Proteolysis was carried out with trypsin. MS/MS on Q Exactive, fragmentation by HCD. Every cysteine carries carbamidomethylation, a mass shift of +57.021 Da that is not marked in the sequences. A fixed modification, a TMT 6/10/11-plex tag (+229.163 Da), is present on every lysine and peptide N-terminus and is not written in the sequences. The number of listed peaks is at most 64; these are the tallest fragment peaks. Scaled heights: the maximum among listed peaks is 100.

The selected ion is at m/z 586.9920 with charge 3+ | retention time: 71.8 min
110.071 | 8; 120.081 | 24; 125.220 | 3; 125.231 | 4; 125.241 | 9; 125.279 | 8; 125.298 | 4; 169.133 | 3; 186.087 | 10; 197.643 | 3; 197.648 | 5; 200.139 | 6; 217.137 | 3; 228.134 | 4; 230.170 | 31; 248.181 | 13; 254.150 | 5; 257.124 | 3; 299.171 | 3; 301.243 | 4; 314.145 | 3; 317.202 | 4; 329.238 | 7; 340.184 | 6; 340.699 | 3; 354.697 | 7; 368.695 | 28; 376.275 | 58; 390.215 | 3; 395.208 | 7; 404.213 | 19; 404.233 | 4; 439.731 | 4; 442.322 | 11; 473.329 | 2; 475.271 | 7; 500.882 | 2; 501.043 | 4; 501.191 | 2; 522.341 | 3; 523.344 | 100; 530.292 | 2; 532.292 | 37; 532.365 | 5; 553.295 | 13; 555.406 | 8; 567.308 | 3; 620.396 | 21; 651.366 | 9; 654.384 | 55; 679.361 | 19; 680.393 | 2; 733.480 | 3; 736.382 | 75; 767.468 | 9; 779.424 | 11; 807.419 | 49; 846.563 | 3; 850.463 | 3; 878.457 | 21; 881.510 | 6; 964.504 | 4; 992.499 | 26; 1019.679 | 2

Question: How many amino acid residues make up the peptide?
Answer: Its length is 13 residues.

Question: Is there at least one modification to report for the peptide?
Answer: Modifications to report: none.

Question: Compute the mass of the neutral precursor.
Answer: Multiplying (m/z − 1.00728) by 3 gives a neutral mass of 1757.954 Da.

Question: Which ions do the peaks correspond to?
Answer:
376.275: y1
523.344: y2
654.384: y3
767.468: y4
881.510: y5
317.202: b1
404.233: b2
475.271: b3
532.292: b4
679.361: b5
736.382: b6
807.419: b7
878.457: b8
992.499: b9
651.366: a5
779.424: a7
850.463: a8
964.504: a9
186.087: internal AN
200.139: internal NL-28
228.134: internal NL
257.124: internal AAN
299.171: internal ANL
314.145: internal GAAN
120.081: imm(F)
230.170: tag ion

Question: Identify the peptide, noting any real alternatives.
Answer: SSAGFGAANLMFK, 99%

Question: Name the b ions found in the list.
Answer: b1, b2, b3, b4, b5, b6, b7, b8 and b9.

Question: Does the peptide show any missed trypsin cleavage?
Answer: Zero.

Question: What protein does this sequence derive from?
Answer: Serotransferrin (tf, Q92079), residues 236 to 248; number of other genes with the same peptide: 9.